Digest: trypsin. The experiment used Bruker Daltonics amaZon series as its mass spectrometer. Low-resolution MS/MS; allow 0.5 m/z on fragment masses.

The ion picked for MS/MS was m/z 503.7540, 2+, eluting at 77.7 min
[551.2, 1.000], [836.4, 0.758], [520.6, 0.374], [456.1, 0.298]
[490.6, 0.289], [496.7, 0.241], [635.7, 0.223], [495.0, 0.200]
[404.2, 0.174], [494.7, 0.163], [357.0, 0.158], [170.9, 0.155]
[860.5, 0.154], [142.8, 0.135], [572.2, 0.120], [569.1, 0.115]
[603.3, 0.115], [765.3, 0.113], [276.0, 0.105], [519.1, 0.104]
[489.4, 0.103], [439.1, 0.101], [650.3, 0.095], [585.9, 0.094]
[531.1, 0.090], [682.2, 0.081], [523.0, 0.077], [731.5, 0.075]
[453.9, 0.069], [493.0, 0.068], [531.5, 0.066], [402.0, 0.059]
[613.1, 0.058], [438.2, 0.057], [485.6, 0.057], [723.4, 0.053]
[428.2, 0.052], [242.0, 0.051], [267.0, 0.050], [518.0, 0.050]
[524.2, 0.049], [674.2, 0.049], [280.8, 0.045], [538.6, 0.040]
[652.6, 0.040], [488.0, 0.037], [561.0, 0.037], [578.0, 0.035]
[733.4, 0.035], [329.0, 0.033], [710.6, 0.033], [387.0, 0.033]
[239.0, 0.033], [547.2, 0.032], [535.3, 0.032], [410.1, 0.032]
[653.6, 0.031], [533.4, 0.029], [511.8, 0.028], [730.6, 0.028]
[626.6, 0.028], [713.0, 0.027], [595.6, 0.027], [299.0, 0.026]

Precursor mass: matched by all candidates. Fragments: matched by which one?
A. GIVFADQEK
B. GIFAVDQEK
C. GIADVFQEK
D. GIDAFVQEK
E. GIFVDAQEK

It is C, GIADVFQEK.

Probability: 99%
Identified fragments:
551.2	y4
836.4	y7
456.1	b5
495.0	precursor-H2O(2+)
404.2	y3
357.0	b4
170.9	b2
860.5	b8
603.3	b6
765.3	y6
276.0	y2
650.3	y5
438.2	b5-H2O
428.2	a5
242.0	b3